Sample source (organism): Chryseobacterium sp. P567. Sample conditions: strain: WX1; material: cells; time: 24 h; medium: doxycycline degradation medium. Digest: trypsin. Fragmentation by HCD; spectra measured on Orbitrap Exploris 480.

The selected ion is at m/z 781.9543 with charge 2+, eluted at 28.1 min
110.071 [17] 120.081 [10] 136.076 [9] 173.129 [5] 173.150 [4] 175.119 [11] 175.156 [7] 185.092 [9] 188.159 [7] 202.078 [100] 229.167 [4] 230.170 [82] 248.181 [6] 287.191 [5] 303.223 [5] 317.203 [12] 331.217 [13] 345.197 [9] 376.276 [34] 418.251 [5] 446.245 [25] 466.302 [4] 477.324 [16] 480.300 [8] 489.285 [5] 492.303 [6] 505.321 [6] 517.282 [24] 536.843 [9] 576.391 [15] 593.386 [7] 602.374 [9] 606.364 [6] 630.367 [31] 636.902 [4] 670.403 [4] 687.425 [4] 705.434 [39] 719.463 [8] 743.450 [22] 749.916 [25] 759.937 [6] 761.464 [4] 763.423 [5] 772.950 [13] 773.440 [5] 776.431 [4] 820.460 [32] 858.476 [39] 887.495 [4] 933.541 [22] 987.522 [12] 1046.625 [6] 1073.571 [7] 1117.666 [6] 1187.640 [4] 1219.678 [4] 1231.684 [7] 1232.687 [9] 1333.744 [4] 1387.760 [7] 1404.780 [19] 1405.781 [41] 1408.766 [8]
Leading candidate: [TMT6plex]-SEAILN[Deamidated]EVTK[TMT6plex], 99%
Modified residues: a TMT 6/10/11-plex tag on the N-terminus, deamidation on N6 and a TMT 6/10/11-plex tag on K10
Theoretical neutral mass: 1561.8969 Da
Precursor error: -1.8 ppm
Matched intensity: 51%
Cleavages seen: 9 of 9
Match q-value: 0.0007
Measured neutral mass: 1561.894 Da
Order not shown by the fragments: none
Peak assignments:
ion	m/z
intact tag	230.170
b1	317.203
y1	376.276
a2	418.251
b2	446.245
y2	477.324
a3	489.285
b3	517.282
y3	576.391
a4	602.374
b4	630.367
y4-H2O	687.425
y4	705.434
b5	743.450
precursor-H2O²⁺	772.950
precursor-NH3²⁺	773.440
y5	820.460
b6	858.476
y6	933.541
b7	987.522
y7	1046.625
y8	1117.666
b9	1187.640